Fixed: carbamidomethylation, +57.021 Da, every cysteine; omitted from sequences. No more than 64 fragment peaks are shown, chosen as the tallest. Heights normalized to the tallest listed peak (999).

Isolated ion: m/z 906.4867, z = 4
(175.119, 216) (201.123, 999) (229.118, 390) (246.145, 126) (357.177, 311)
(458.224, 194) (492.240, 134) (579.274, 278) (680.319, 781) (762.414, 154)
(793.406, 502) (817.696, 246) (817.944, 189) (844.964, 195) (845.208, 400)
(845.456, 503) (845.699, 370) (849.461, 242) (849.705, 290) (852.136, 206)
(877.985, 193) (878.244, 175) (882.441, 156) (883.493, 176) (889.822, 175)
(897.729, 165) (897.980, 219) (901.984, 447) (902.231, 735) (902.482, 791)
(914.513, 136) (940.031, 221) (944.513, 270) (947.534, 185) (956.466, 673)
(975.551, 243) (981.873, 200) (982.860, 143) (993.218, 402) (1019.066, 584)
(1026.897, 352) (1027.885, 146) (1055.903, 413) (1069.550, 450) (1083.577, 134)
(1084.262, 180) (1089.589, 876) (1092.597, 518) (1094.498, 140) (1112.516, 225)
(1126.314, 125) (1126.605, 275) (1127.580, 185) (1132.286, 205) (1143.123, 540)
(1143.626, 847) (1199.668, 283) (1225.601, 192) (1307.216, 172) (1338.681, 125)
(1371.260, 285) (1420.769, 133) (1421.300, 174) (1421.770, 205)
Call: DLQTSTHVETLLTFSALKRHFKLYLTSSTER
Certainty: 99%
Modifications: none; Cleavages seen: 22 of 30; Source protein: Disintegrin and metalloproteinase domain-containing protein 17 (ADAM17, P78536); Taxon: Homo sapiens; Precursor neutral mass: 3621.918 Da; Residues whose order the peaks leave open: D1-L2, E9-T10, K18-K22, S28-E30
Matched peaks: 175.119 [y(1)] | 492.240 [y(4)] | 579.274 [y(5)] | 680.319 [y(6)] | 793.406 [y(7)] | 956.466 [y(8)] | 1069.550 [y(9)] | 883.493 [y(14)++] | 940.031 [y(15)++] | 975.551 [y(16)++] | 1019.066 [y(17)++] | 1092.597 [y(18)++] | 1143.123 [y(19)++] | 762.414 [y(19)+++] | 1199.668 [y(20)++] | 1371.260 [y(23)++] | 914.513 [y(23)+++] | 1420.769 [y(24)++] | 947.534 [y(24)+++] | 993.218 [y(25)+++] | 1026.897 [y(26)+++] | 1055.903 [y(27)+++] | 1089.589 [y(28)+++] | 1132.286 [y(29)+++] | 849.461 [y(29)++++] | 229.118 [b(2)] | 357.177 [b(3)] | 458.224 [b(4)] | 882.441 [b(8)] | 1112.516 [b(10)] | 1225.601 [b(11)] | 1338.681 [b(12)] | 852.136 [b(22)+++] | 889.822 [b(23)+++] | 981.873 [b(25)+++] | 1083.577 [y(18)-H2O++] | 1094.498 [b(10)-H2O] | 201.123 [a(2)] | 901.984 [precursor-H2O++++] | 902.231 [precursor-NH3++++] | 849.705 [y(29)++++ M+1] | 902.482 [precursor-NH3++++ M+1] | 1143.626 [y(19)++ M+1]

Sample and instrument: The analysed material came from Homo sapiens. enzyme=trypsin. These are HCD spectra.